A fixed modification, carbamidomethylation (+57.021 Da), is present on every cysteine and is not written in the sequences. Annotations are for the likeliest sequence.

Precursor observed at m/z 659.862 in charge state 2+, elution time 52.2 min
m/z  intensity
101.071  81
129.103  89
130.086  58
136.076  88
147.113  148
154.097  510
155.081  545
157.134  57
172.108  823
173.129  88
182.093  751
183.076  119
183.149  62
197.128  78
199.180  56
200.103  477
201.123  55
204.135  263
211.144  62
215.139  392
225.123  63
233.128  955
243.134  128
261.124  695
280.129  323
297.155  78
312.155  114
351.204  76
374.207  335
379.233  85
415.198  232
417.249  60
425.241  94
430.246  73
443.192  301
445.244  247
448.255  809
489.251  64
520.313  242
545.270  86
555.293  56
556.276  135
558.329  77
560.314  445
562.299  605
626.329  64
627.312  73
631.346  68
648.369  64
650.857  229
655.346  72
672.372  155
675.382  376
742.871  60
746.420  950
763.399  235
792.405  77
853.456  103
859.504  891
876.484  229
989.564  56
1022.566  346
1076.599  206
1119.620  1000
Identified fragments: 101.071 is a_1, 129.103 is y_1-H2O, 130.086 is y_1-NH3, 136.076 is imm Y, 147.113 is y_1, 172.108 is a_2, 182.093 is b_2-H2O, 183.076 is b_2-NH3, 200.103 is b_2, 204.135 is y_2, 233.128 is internal PY-CO, 261.124 is internal PY, 280.129 is b_3-NH3, 297.155 is b_3, 351.204 is y_3, 374.207 is internal PYL, 430.246 is y_4-H2O, 443.192 is b_4-NH3, 445.244 is internal APYL, 448.255 is y_4, 545.270 is y_5-NH3, 555.293 is b_5-H2O, 556.276 is b_5-NH3, 558.329 is internal PYLAI, 560.314 is y_10++, 562.299 is y_5, 626.329 is b_6-H2O, 627.312 is b_6-NH3, 650.857 is precursor-H2O++, 672.372 is internal PYLAIN, 675.382 is y_6, 746.420 is y_7, 853.456 is b_8-H2O, 859.504 is y_8, 1022.566 is y_9, 1119.620 is y_10
Match: QAPYLAINPFGK
Match confidence: 0.99
Mods: none
Formula: C63H95N15O16
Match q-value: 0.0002
Precursor neutral mass: 1317.709 Da
Stretches of unproven order: Q1-A2
Probably mixed in: ELSLLDQPYIK, charge 2, m/z 659.87; its peaks: 243.134 is b_2, 520.313 is y_4, 648.369 is y_5, 763.399 is y_6, 876.484 is y_7, 989.564 is y_8, 1076.599 is y_9

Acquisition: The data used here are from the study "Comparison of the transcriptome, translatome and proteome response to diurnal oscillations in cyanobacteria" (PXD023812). Sample species: Synechocystis sp. PCC 6803 substr. GT-I. Sample conditions: strain: PCC 6803 substrain GT-I; material: cells; medium: BG-11; setting: turbidostat photobioreactor, artificial day-night light regime, 7% CO2. Proteolysis: trypsin. The fragmentation method was HCD, and the measurements were made on Q Exactive HF.